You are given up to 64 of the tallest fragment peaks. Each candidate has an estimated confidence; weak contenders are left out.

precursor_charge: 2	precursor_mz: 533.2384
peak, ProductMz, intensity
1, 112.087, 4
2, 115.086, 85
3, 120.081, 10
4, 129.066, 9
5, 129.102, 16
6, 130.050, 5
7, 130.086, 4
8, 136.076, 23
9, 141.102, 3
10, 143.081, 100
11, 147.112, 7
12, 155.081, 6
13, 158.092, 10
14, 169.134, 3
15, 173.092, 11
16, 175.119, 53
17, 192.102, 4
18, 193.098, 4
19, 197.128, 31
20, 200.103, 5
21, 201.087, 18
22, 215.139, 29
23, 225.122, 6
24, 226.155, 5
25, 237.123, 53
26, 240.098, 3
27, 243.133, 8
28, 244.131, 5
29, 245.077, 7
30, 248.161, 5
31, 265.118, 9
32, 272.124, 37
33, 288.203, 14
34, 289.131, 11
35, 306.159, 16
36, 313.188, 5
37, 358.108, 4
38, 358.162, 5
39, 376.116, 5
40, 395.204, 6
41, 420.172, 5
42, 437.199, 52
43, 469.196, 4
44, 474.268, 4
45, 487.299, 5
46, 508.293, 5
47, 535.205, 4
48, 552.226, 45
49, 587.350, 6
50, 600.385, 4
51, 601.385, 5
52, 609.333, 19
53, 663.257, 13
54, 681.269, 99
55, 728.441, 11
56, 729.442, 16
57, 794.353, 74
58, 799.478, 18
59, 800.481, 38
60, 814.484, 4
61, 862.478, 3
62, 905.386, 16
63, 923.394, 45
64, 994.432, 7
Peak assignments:
y1 +R	175.119
y2 +M	306.159
y3 +M	437.199
y4 +D	552.226
y5 +E	681.269
y6 +I	794.353
y7 +E	923.394
y8 +A	994.432
b2 +AA	143.081
b3 +E	272.124
y1-NH3	158.092
y2-NH3	289.131
y3-NH3	420.172
y4-NH3	535.205
y5-H2O	663.257
y7-H2O	905.386
a2	115.086
a3	244.131
internal AE-CO	173.092
internal AE	201.087
internal EI-CO	215.139
internal EI-H2O	225.122
internal EI	243.133
internal ED	245.077
internal EDM-H2O	358.108
internal IED	358.162
internal EDM	376.116
R-NH3 immonium	112.087
Peptide call: AAEIEDMMR
Confidence in the match: 0.99
Mods: none
Formula: C42H72N12O16S2
Bond coverage: 8 of 8
Protein: D-beta-hydroxybutyrate dehydrogenase (bdhA, Q1LP84)
Location: 65-73
Protein's organism: Cupriavidus metallidurans
Observed mass: 1064.462 Da
Order not shown by the fragments: none
Probable co-eluting peptide: TYAGAIAQIR/2 at m/z 532.30, with b2 265.118, y2 288.203, y4 487.299, y5 600.385, y7 728.441, y8 799.478

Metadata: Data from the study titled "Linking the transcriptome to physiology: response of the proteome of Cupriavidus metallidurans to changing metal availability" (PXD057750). Derived from Cupriavidus metallidurans CH34. Experimental condition: medium: Tris-buffered mineral salt medium with sodium gluconate. Cleavage enzyme: trypsin. Acquisition details: instrument Orbitrap Exploris 480, fragmentation HCD.